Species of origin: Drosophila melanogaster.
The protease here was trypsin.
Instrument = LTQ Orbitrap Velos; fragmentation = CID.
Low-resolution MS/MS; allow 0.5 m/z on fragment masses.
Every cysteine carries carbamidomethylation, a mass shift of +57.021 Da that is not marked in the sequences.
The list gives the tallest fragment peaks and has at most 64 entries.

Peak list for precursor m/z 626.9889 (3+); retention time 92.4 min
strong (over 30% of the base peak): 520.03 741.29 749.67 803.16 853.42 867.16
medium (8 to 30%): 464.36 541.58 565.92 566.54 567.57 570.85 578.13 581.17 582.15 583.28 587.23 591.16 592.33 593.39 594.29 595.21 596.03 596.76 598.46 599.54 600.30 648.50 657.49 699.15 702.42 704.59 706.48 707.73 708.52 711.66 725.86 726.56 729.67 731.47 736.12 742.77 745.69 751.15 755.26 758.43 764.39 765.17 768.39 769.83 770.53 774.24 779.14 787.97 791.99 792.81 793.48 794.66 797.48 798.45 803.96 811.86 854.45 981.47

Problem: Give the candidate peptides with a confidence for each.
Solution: AGKPVICATQM[Oxidation]LESMVK (confidence 99%)

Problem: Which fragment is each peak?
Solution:
  464.36 y4
  593.39 y5
  706.48 y6
  853.42 y7
  981.47 y8
  657.49 y11^2
  566.54 b6
  726.56 b7
  797.48 b8
  867.16 b16^2
  803.16 y14-18^2
  594.29 y5+i
  798.45 b8+i
  854.45 y7+i